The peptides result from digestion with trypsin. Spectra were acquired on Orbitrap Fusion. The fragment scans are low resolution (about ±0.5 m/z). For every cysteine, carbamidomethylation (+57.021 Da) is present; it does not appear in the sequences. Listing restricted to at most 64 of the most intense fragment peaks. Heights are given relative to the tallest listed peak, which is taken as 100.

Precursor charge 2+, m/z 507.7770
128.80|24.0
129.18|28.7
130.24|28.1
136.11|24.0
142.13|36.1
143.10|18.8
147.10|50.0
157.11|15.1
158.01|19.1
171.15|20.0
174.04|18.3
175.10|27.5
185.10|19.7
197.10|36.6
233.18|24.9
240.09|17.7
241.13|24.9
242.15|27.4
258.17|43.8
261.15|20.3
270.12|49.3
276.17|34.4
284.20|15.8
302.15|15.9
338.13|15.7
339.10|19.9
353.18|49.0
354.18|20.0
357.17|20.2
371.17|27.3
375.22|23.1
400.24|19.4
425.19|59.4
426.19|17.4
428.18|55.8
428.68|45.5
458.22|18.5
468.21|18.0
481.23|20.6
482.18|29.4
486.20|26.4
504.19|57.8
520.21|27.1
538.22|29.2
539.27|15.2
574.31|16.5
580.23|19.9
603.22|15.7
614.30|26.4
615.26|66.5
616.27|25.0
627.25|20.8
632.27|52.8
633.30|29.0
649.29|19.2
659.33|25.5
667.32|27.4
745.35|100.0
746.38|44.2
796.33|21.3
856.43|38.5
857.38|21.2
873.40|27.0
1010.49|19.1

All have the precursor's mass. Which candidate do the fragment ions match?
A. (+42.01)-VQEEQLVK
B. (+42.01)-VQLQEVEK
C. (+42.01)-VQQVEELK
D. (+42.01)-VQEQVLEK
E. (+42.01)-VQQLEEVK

(+42.01)-VQLQEVEK, choice B. In terms of matched b and y ions, the counts are 6 for A, 9 for B, 5 for C, 7 for D and 7 for E.

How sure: 99%
Peak identities:
ion	m/z
y(1)-H2O	129.18
b(1)	142.13
y(1)	147.10
a(2)	242.15
y(2)-H2O	258.17
b(2)	270.12
y(2)	276.17
y(3)-H2O	357.17
y(3)	375.22
y(4)-H2O	486.20
y(4)	504.19
y(5)-H2O	614.30
y(5)	632.27
y(5) isotope	633.30
y(6)	745.35
y(6) isotope	746.38
y(7)-NH3	856.43
y(7)-NH3 isotope	857.38
y(7)	873.40